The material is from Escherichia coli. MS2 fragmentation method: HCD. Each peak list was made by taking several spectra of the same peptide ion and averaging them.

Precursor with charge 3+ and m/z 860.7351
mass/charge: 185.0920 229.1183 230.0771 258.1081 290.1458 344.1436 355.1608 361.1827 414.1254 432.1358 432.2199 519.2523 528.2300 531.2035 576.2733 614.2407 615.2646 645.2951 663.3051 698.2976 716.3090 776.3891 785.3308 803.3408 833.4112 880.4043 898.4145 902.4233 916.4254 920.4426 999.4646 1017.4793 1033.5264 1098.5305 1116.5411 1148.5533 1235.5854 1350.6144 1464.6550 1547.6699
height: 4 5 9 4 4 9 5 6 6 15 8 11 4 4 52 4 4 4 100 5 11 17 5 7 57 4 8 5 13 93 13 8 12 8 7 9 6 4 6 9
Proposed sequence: LDDPSSTSLTVNDSDISGISGSAADR (0.99)
Mods: none | Molecular formula: C103H170N30O47 | Intensity explained: 95% | Bonds covered: 22 of 25
Matched peaks:
int PS	185.0920
b2	229.1183
int ND	230.0771
int AAD	258.1081
y2	290.1458
b3	344.1436
y3	361.1827
int NDSD	432.1358
y4	432.2199
y5	519.2523
b5	528.2300
y6	576.2733
b6	615.2646
y7-H2O	645.2951
y7	663.3051
b7-H2O	698.2976
b7	716.3090
y8	776.3891
b8-H2O	785.3308
b8	803.3408
y9	833.4112
b9-H2O	898.4145
b9	916.4254
y10	920.4426
b10-H2O	999.4646
b10	1017.4793
y11	1033.5264
b11-H2O	1098.5305
b11	1116.5411
y12	1148.5533
y13	1235.5854
y14	1350.6144
y15	1464.6550
b15	1547.6699